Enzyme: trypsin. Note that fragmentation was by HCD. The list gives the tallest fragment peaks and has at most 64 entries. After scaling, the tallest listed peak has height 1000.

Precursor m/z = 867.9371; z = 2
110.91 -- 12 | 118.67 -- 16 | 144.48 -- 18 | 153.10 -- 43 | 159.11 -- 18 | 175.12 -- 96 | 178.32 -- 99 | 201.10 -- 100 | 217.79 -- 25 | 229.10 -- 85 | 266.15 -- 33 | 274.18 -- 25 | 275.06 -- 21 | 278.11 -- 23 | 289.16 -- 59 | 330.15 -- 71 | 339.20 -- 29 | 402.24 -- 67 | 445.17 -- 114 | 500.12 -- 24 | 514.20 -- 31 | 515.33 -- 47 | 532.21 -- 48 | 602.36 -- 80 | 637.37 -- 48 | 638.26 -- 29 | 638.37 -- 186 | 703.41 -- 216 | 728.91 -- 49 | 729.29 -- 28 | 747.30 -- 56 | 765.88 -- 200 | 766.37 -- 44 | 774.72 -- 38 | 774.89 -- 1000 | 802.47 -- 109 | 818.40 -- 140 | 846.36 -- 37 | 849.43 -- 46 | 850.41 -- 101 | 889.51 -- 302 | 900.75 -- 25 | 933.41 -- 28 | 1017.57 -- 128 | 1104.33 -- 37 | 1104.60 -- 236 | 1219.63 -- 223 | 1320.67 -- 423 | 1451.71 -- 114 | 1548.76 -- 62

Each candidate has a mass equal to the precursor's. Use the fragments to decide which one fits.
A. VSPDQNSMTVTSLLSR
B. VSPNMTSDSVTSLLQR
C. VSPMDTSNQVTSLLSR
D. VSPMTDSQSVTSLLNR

Selected: D, VSPMTDSQSVTSLLNR.

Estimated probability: 99%
Assignments: y14++ = 774.89, y12+ = 1320.67, y8+ = 889.51, y10+ = 1104.60, y11+ = 1219.63, y6+ = 703.41, y14-H2O++ = 765.88, y15++ = 818.40, y9+ = 1017.57, PMTD internal = 445.17, y13+ = 1451.71, y7+ = 802.47, PM-CO internal = 201.10, y1+ = 175.12, PM internal = 229.10, y5+ = 602.36, PMT internal = 330.15, y3+ = 402.24, y14+ = 1548.76, y2+ = 289.16, PMTDS internal = 532.21, y4+ = 515.33, y14-NH3++ = 766.37, b8+ = 846.36, b3-H2O+ = 266.15, a2+ = 159.11